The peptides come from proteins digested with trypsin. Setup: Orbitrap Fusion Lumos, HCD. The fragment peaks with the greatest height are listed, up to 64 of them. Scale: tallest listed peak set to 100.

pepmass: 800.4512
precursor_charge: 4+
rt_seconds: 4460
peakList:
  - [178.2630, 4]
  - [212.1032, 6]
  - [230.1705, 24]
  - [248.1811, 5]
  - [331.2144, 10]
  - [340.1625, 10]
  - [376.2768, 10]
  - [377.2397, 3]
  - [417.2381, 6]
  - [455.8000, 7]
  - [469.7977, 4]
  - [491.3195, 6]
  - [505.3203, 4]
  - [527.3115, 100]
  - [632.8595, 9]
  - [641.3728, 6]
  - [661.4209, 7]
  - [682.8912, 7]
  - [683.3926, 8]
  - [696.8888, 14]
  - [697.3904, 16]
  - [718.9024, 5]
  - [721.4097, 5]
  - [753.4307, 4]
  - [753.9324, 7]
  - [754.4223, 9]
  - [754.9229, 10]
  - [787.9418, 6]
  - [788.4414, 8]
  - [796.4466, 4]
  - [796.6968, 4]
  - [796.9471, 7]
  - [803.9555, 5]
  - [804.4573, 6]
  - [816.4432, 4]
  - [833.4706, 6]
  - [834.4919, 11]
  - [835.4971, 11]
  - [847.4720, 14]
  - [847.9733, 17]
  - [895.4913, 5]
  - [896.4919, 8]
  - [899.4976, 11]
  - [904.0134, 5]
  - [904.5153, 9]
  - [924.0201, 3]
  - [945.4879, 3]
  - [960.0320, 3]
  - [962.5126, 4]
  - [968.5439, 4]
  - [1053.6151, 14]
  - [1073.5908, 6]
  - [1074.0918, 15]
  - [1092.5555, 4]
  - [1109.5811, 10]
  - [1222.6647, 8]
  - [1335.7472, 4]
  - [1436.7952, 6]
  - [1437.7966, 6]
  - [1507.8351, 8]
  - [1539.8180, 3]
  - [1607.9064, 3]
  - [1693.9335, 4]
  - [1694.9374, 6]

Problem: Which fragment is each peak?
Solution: 212.1032 is int(PN), 230.1705 is intact tag, 331.2144 is y3^2+, 340.1625 is int(PNQ), 376.2768 is y1, 377.2397 is b1, 417.2381 is y5^2+, 469.7977 is b4^2+, 505.3203 is y2, 527.3115 is b5^2+, 632.8595 is b7^2+, 661.4209 is y3, 696.8888 is b8^2+, 697.3904 is b8^2+ iso1, 718.9024 is y10^2+, 753.4307 is b9^2+, 754.4223 is y11^2+, 754.9229 is y11^2+ iso1, 787.9418 is b10-H2O^2+, 788.4414 is b10-NH3^2+, 796.9471 is b10^2+, 803.9555 is y12^2+, 804.4573 is y12^2+ iso1, 816.4432 is y5-NH3, 833.4706 is y5, 847.4720 is y13^2+, 847.9733 is y13^2+ iso1, 904.0134 is y14^2+, 904.5153 is y14^2+ iso1, 945.4879 is y6-NH3, 962.5126 is y6, 1053.6151 is b5, 1073.5908 is y17^2+, 1092.5555 is y7-NH3, 1109.5811 is y7, 1222.6647 is y8, 1335.7472 is y9, 1436.7952 is y10, 1437.7966 is y10 iso1, 1507.8351 is y11, 1693.9335 is y13, 1694.9374 is y13 iso1

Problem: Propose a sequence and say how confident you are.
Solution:
- [TMT6plex]-FK[TMT6plex]GFDPNQLSVATLLFEGDREK[TMT6plex], 0.99